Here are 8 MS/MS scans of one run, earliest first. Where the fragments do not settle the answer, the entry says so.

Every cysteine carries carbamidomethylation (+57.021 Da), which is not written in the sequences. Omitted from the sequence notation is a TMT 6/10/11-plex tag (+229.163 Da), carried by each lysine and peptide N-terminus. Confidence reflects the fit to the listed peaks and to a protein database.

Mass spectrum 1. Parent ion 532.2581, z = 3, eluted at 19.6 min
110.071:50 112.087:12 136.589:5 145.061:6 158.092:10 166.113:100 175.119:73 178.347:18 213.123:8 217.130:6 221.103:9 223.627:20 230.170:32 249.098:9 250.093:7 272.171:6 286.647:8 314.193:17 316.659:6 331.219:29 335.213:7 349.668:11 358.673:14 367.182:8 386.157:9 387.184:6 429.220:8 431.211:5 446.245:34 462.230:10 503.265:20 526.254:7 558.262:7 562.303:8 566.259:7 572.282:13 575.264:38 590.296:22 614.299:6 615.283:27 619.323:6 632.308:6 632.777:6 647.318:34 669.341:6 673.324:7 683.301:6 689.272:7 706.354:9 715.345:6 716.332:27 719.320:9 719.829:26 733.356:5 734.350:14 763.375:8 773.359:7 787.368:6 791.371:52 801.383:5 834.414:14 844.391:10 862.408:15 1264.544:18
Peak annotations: 175.12 -> y1+ +R, 166.11 -> y2++ +R, 223.63 -> y3++ +D, 632.31 -> y5+ +GE, 316.66 -> y5++, 733.36 -> y6+ +T, 367.18 -> y6++, 431.21 -> y8++ +GA, 575.26 -> y12++, 632.78 -> y13++ +N[+0.9840], 331.22 -> b1+ +T, 446.25 -> b2+ +N[+0.9840], 503.27 -> b3+ +G, 590.30 -> b4+ +S, 647.32 -> b5+ +G, 734.35 -> b6+ +S, 791.37 -> b7+ +G, 862.41 -> b8+ +A, 1264.54 -> b12+, 158.09 -> y1-NH3+, 314.19 -> y2-NH3+, 558.26 -> y4-NH3+, 614.30 -> y5-H2O+, 615.28 -> y5-NH3+, 715.35 -> y6-H2O+, 787.37 -> y7-NH3+, 566.26 -> y12-H2O++, 429.22 -> b2-NH3+, 572.28 -> b4-H2O+, 773.36 -> b7-H2O+, 844.39 -> b8-H2O+, 562.30 -> a4+, 619.32 -> a5+, 706.35 -> a6+, 763.38 -> a7+, 834.41 -> a8+, 526.25 -> prec-H2O+++, 145.06 -> GS internal, 112.09 -> Imm-R-NH3, 230.17 -> intact tag
Best hit: TN[+0.9840]GSGSGATGEDRR (very high, 99%)

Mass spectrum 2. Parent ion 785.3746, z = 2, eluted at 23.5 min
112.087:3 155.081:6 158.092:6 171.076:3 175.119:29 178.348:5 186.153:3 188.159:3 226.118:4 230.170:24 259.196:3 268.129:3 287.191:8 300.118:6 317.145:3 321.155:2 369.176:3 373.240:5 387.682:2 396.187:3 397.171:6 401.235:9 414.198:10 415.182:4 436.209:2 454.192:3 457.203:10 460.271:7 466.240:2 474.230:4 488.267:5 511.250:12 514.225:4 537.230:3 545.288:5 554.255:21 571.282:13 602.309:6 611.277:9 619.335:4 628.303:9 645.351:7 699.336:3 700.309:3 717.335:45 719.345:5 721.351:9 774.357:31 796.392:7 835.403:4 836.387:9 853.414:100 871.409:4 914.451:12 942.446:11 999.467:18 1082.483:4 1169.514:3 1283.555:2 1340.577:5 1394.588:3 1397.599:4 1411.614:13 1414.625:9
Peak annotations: 175.12 -> y1+ +R, 474.23 -> y4+ +P[+15.9949]GE, 571.28 -> y5+ +P, 628.30 -> y6+ +G, 699.34 -> y7+ +A, 796.39 -> y8+ +P, 853.41 -> y9+ +G, 1082.48 -> y12+ +GGD, 1169.51 -> y13+ +S, 1283.56 -> y14+ +N, 287.19 -> b1+ +G, 401.24 -> b2+ +N, 488.27 -> b3+ +S, 545.29 -> b4+ +G, 602.31 -> b5+ +G, 717.34 -> b6+ +D, 774.36 -> b7+ +G, 871.41 -> b8+ +P, 942.45 -> b9+ +A, 999.47 -> b10+ +G, 158.09 -> y1-NH3+, 457.20 -> y4-NH3+, 554.26 -> y5-NH3+, 611.28 -> y6-NH3+, 835.40 -> y9-H2O+, 836.39 -> y9-NH3+, 700.31 -> b6-NH3+, 259.20 -> a1+, 373.24 -> a2+, 460.27 -> a3+, 914.45 -> a9+, 155.08 -> GP internal, 171.08 -> P[+15.9949]G internal, 226.12 -> GPA internal, 268.13 -> GPP[+15.9949] internal, 300.12 -> P[+15.9949]GE internal, 397.17 -> PP[+15.9949]GE internal, 112.09 -> Imm-R-NH3, 230.17 -> intact tag
Best hit: GNSGGDGPAGPP[+15.9949]GER (moderate, 70%)

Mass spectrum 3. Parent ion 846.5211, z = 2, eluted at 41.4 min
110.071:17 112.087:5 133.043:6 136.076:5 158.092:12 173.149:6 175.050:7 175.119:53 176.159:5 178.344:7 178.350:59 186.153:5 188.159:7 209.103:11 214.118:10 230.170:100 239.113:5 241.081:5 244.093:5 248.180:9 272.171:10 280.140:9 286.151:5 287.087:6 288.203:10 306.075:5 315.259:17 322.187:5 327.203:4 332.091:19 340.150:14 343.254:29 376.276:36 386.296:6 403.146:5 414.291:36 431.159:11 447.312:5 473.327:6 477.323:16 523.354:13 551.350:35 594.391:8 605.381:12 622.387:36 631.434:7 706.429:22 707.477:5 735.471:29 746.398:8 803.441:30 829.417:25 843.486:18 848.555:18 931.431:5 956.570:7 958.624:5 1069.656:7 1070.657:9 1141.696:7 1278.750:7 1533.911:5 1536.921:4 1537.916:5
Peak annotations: 376.28 -> y1+ +K, 477.32 -> y2+ +T, 605.38 -> y3+ +Q, 706.43 -> y4+ +T, 843.49 -> y5+ +H, 956.57 -> y6+ +L, 1069.66 -> y7+ +L, 343.25 -> b1+ +L, 414.29 -> b2+ +A, 551.35 -> b3+ +H, 622.39 -> b4+ +A, 735.47 -> b5+ +L, 848.56 -> b6+ +L, 315.26 -> a1+, 386.30 -> a2+, 523.35 -> a3+, 594.39 -> a4+, 707.48 -> a5+, 280.14 -> AHA internal, 322.19 -> HAL internal, 110.07 -> Imm-H, 230.17 -> intact tag, 1070.66 -> y7+ M+1
Best hit: LAHALLHTQTK via the M+1 peak (very high, 99%)

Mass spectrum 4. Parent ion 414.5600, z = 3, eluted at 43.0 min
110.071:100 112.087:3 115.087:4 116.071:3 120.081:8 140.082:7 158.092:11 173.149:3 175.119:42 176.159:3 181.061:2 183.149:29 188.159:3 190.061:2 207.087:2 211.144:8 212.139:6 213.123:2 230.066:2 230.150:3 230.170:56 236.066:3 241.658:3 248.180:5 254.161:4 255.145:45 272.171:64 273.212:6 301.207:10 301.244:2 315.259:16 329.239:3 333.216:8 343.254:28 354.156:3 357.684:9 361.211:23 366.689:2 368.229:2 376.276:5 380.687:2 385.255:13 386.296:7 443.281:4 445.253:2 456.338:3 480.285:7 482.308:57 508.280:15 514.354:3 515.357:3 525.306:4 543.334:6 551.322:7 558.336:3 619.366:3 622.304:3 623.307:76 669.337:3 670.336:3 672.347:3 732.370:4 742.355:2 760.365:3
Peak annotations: 175.12 -> y1+ +R, 272.17 -> y2+ +P, 385.26 -> y3+ +I, 482.31 -> y4+ +P, 241.66 -> y4++, 619.37 -> y5+ +H, 361.21 -> b1+ +M, 508.28 -> b2+ +F, 623.31 -> b3+ +D, 760.37 -> b4+ +H, 380.69 -> b4++, 158.09 -> y1-NH3+, 254.16 -> y2-H2O+, 255.15 -> y2-NH3+, 368.23 -> y3-NH3+, 742.36 -> b4-H2O+, 333.22 -> a1+, 480.29 -> a2+, 732.37 -> a4+, 183.15 -> PI-CO internal, 211.14 -> PI internal, 445.25 -> HPIP internal, 110.07 -> Imm-H, 112.09 -> Imm-R-NH3, 120.08 -> Imm-F, 230.17 -> intact tag
Best hit: MFDHPIPR (very high, 99%)

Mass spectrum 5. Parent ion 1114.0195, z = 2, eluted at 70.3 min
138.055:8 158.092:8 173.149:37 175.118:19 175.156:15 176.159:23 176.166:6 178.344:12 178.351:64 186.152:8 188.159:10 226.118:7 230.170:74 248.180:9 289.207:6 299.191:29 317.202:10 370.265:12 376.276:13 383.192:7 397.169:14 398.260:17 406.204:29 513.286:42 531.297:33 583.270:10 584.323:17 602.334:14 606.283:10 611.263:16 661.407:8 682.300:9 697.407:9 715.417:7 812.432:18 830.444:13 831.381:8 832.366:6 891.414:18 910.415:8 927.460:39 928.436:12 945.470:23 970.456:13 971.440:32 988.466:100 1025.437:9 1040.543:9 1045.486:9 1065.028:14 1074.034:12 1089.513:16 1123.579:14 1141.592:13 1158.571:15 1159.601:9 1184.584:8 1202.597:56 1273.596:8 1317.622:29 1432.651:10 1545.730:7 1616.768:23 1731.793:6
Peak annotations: 175.12 -> y1+ +R, 406.20 -> y4+ +SGS, 606.28 -> y6+ +AE, 891.41 -> y9+ +PST, 988.47 -> y10+ +P, 1089.51 -> y11+ +T, 1202.60 -> y12+ +L, 1317.62 -> y13+ +D, 1432.65 -> y14+ +D, 1545.73 -> y15+ +L, 1616.77 -> y16+ +A, 1731.79 -> y17+ +D, 397.17 -> b1+ +S[+79.9663], 611.26 -> b3+ +VD, 682.30 -> b4+ +A, 910.42 -> b6+ +LD, 1025.44 -> b7+ +D, 158.09 -> y1-NH3+, 970.46 -> y10-H2O+, 971.44 -> y10-NH3+, 1184.58 -> y12-H2O+, 398.26 -> b2-H3PO4+, 513.29 -> b3-H3PO4+, 584.32 -> b4-H3PO4+, 697.41 -> b5-H3PO4+, 812.43 -> b6-H3PO4+, 927.46 -> b7-H3PO4+, 1040.54 -> b8-H3PO4+, 1141.59 -> b9-H3PO4+, 583.27 -> a3+, 1065.03 -> prec-H3PO4++, 383.19 -> TPPS internal, 230.17 -> intact tag
Best hit: S[+79.9663]VDALDDLTPPSTAESGSR (very high, 99%)

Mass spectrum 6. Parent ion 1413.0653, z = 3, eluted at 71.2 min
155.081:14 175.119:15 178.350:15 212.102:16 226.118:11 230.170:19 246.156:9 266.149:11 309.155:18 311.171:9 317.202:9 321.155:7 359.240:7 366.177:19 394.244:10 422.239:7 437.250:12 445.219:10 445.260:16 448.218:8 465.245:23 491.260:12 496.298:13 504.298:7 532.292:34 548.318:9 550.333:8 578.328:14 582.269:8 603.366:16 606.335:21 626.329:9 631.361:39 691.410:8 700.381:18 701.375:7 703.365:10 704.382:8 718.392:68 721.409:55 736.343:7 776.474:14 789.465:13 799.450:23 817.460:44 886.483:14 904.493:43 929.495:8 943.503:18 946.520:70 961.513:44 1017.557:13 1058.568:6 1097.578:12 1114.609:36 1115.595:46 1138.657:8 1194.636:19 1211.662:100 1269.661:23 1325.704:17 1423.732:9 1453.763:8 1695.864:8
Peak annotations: 175.12 -> y1+ +R, 246.16 -> y2+ +A, 359.24 -> y3+ +L, 496.30 -> y4+ +H, 721.41 -> y6+ +PQ, 946.52 -> y8+ +PQ, 1017.56 -> y9+ +A, 1114.61 -> y10+ +P, 1211.66 -> y11+ +P, 606.34 -> y11++, 1325.70 -> y12+ +N, 1453.76 -> y13+ +Q, 1695.86 -> y15+ +NQ, 317.20 -> b1+ +S, 445.26 -> b2+ +Q, 532.29 -> b3+ +S, 631.36 -> b4+ +V, 718.39 -> b5+ +S, 817.46 -> b6+ +V, 904.49 -> b7+ +S, 961.51 -> b8+ +G, 1058.57 -> b9+ +P, 1115.60 -> b10+ +G, 1269.66 -> b12+ +PG, 1423.73 -> b14+ +PG, 704.38 -> y6-NH3+, 929.50 -> y8-NH3+, 700.38 -> b5-H2O+, 799.45 -> b6-H2O+, 886.48 -> b7-H2O+, 943.50 -> b8-H2O+, 1097.58 -> b10-H2O+, 1194.64 -> b11-H2O+, 504.30 -> a3+, 603.37 -> a4+, 789.47 -> a6+, 155.08 -> GP internal, 212.10 -> PN internal, 226.12 -> PQ internal, 266.15 -> PPA internal, 309.16 -> NPP internal, 311.17 -> PNV internal, 366.18 -> PGPN internal, 422.24 -> PGPGL internal, 465.25 -> PGPNV internal, 491.26 -> PPAPQ internal, 578.33 -> PGPNVL internal, 582.27 -> PGPGLC internal, 701.38 -> PQPQHL internal, 230.17 -> intact tag
Best hit: SQSVSVSGPGPGPGPGLCPGPNVLLNQQNPPAPQPQHLAR via the M+1 peak (high, 85%); SQSVSVSGPGPGPGPGLCPGPN[+0.9840]VLLNQQNPPAPQPQHLAR (very low, 10%)

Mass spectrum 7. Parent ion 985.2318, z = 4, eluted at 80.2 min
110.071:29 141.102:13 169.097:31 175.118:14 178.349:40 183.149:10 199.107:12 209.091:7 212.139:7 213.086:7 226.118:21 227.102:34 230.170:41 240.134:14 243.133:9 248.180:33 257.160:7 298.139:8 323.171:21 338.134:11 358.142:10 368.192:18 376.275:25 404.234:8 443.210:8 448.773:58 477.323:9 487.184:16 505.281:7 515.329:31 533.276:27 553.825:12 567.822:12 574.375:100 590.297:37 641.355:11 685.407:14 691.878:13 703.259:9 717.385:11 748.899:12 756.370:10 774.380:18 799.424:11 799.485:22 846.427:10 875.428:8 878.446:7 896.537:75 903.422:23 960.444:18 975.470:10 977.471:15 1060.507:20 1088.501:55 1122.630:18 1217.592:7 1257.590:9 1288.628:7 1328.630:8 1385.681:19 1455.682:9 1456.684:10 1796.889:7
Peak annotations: 376.28 -> y1+ +K, 477.32 -> y2+ +T, 574.38 -> y3+ +P, 799.49 -> y5+ +PQ, 896.54 -> y6+ +P, 448.77 -> y6++, 1122.63 -> y8+ +PE, 404.23 -> b2+ +SS, 533.28 -> b3+ +E, 590.30 -> b4+ +G, 774.38 -> b6+ +PS, 903.42 -> b7+ +E, 960.44 -> b8+ +G, 1088.50 -> b9+ +Q, 1455.68 -> b13+, 685.41 -> y4-NH3+, 756.37 -> b6-H2O+, 505.28 -> a3+, 875.43 -> a7+, 1060.51 -> a9+, 141.10 -> PA-CO internal, 169.10 -> PA internal, 199.11 -> PT internal, 209.09 -> PE-H2O internal, 226.12 -> QP internal, 227.10 -> PE internal, 240.13 -> PAA internal, 243.13 -> EL internal, 323.17 -> PPQ internal, 358.14 -> PEM internal, 368.19 -> QPAA internal, 487.18 -> PEME internal, 703.26 -> PEMESE internal, 230.17 -> intact tag, 1456.68 -> b13+ M+1
Best hit: SSEGPSEGQPAAQPEMESELETALEPEPPQPTK via the M+2 peak (high, 90%)

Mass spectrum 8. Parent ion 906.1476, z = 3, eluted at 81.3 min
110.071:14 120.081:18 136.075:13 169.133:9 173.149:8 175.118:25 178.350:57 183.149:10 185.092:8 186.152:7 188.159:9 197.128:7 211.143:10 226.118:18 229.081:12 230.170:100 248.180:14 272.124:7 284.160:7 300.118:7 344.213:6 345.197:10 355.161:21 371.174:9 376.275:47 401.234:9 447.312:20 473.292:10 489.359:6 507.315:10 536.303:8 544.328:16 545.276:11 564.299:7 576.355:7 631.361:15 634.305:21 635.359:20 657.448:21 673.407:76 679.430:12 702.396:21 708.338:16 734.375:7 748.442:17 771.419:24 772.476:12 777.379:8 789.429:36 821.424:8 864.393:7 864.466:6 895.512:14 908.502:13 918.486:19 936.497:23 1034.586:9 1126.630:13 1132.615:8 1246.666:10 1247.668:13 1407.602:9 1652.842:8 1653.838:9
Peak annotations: 376.28 -> y1+ +K, 447.31 -> y2+ +A, 576.36 -> y3+ +E, 673.41 -> y4+ +P, 772.48 -> y5+ +V, 1126.63 -> y8+ +PQE, 473.29 -> b3+ +GSV, 544.33 -> b4+ +A, 631.36 -> b5+ +S, 702.40 -> b6+ +A, 789.43 -> b7+ +S, 936.50 -> b8+ +F, 1132.62 -> b10+ +PV, 771.42 -> b7-H2O+, 918.49 -> b8-H2O+, 908.50 -> a8+, 284.16 -> PVS internal, 355.16 -> PQE internal, 371.17 -> PLC internal, 120.08 -> Imm-F, 230.17 -> intact tag
Best hit: GSVASASFPVSPLCPQEVPEAK via the M+1 peak (very high, 98%)

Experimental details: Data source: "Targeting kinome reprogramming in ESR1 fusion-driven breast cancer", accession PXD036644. The study covers Homo sapiens and Mus musculus. Cryo-pulverized tumors lysed in 8M urea, LysC/trypsin digested, TMT11 labelled, high-pH RP fractionated (96 to 25 fractions); Fe-NTA phosphopeptide enrichment; Easy-nLC 1200 with Orbitrap Fusion Lumos, HCD. Experimental condition: material: patient-derived xenograft tumor; clinical group: ER-positive breast cancer; fraction: 04. Enzyme used for proteolysis: trypsin. MS2 fragmentation method: HCD.